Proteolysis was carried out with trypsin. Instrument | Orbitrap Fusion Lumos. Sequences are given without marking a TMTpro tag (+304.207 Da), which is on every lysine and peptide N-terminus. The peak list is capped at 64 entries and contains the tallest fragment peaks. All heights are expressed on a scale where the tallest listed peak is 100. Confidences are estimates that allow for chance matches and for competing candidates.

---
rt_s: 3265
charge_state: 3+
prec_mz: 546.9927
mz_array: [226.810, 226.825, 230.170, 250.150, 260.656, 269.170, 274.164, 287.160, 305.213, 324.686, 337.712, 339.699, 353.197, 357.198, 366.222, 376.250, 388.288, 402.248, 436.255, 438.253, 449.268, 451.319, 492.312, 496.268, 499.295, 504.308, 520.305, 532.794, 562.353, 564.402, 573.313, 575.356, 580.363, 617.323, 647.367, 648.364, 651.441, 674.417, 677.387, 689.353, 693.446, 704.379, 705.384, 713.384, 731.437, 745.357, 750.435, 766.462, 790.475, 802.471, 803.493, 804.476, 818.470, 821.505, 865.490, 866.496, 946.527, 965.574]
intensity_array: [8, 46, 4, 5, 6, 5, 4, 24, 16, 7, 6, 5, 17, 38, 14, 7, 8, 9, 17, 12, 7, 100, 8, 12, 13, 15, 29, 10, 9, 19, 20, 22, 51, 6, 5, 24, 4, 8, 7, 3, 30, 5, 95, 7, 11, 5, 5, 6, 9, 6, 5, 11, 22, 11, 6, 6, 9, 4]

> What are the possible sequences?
{"AQAVGAADSLK": "99%"}

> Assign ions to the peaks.
451.319 (y1), 564.402 (y2), 651.441 (y3), 766.462 (y4), 965.574 (y7), 376.250 (b1), 504.308 (b2), 575.356 (b3), 674.417 (b4), 731.437 (b5), 802.471 (b6), 305.213 (whole tag)

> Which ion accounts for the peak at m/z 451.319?
The ion observed at m/z 451.319 is y1. It represents the last residue (K), charge 1+.